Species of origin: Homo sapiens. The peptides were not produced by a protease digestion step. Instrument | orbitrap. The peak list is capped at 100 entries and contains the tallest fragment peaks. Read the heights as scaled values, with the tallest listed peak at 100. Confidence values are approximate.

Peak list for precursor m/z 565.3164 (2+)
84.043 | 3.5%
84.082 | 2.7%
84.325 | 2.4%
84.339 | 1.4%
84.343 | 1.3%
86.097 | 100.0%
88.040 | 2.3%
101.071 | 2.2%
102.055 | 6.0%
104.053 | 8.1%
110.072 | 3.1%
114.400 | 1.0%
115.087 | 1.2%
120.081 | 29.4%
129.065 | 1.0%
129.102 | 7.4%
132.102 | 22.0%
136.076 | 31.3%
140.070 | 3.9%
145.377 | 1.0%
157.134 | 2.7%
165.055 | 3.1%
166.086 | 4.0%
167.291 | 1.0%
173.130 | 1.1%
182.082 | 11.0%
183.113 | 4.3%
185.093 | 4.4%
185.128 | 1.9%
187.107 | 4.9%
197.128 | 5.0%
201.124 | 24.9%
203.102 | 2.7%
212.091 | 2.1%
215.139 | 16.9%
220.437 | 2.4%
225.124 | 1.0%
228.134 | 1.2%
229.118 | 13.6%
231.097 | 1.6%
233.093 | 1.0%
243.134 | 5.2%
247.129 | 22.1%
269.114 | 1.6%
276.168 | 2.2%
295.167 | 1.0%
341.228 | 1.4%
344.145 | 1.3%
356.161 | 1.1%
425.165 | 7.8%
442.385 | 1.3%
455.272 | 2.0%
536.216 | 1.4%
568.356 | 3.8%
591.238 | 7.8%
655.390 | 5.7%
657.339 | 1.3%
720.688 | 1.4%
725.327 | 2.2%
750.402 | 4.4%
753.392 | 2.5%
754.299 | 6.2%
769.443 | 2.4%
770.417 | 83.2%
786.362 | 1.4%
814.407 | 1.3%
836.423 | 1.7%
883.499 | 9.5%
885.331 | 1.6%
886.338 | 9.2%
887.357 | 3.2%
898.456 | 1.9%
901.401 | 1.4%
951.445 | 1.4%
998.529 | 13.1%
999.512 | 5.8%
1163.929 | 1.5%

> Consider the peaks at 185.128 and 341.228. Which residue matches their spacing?
It works out to 156.100, which fits arginine (R) (residue mass 156.101).

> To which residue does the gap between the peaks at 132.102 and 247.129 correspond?
The observed gap, 115.027, agrees with the residue mass of aspartate (D), 115.027.

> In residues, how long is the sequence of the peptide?
The peptide is 10 residues long.

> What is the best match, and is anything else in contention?
LARNLSDIDL
Probability: 0.99

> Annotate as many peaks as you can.
* 132.102 = y1
* 247.129 = y2
* 185.128 = b2
* 341.228 = b3
* 455.272 = b4
* 568.356 = b5
* 655.390 = b6
* 770.417 = b7
* 883.499 = b8
* 998.529 = b9
* 229.118 = y2-H2O
* 657.339 = y6-H2O
* 999.512 = y9-NH3
* 276.168 = b5-NH3^2
* 753.392 = b7-NH3
* 157.134 = a2
* 173.130 = LS-CO internal
* 183.113 = LS-H2O internal
* 201.124 = LS internal
* 228.134 = NL internal
* 344.145 = DID internal
* 86.097 = Imm-L/I
* 88.040 = Imm-D

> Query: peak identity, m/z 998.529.
The ion at m/z 998.529 is b9, corresponding to the first 9 residues (LARNLSDID), charge 1+.